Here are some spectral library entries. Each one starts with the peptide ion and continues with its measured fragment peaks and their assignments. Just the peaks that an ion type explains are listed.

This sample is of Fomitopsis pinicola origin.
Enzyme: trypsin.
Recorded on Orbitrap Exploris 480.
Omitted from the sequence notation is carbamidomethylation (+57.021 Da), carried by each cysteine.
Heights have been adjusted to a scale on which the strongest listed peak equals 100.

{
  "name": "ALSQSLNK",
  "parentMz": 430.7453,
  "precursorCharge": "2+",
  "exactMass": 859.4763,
  "data": [[129.1023, 17, "y1-18"], [130.0860, 3, "y1-17"], [147.1129, 9, "y1"], [157.1335, 100, "a2"], [173.1282, 4, "LS-28 internal"], [185.1286, 23, "b2"], [198.0874, 1, "SQ-18 internal"], [201.1233, 4, "LS internal"], [216.0978, 15, "SQ internal"], [243.1452, 3, "y2-18"], [244.1278, 5, "y2-17"], [261.1559, 21, "y2"], [285.1192, 8, "SQS-18 internal"], [303.1295, 9, "SQS internal"], [315.1660, 2, "SLN internal"], [330.1755, 2, "y6-17^2"], [374.2401, 7, "y3"], [386.2200, 1, "y7-18^2"], [416.2116, 1, "LSQS internal"], [421.7413, 2, "prec-18^2"], [461.2719, 19, "y4"], [571.3198, 2, "y5-18"], [572.3051, 6, "y5-17"], [589.3301, 5, "y5"], [658.3531, 3, "y6-18"], [659.3387, 5, "y6-17"], [676.3625, 63, "y6"], [789.4468, 4, "y7"]]
}
ID confidence: 99%